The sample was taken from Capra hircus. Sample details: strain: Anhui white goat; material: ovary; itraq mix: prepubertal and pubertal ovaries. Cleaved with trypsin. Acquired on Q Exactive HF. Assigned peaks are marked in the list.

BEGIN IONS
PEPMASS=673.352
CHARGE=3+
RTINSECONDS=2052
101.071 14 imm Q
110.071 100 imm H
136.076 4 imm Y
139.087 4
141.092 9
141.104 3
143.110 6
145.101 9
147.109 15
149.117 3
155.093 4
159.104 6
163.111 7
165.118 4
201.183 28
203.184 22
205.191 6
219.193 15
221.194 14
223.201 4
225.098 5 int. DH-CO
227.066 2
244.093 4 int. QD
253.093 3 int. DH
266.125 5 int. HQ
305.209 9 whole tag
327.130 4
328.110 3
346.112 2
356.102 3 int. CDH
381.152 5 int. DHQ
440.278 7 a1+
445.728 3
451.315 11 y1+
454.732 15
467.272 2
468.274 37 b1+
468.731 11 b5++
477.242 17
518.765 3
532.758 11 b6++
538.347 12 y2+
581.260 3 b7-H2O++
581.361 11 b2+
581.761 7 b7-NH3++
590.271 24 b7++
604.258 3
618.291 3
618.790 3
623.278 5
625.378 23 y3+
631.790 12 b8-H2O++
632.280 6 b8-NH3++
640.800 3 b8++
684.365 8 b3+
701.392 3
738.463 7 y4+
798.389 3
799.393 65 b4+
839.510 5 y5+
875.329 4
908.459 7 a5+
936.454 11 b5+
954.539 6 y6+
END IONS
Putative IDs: {"[iTRAQ8plex]-YICDHQDTLSSK[iTRAQ8plex]": 0.99}
Monoisotopic mass: 2017.0400 Da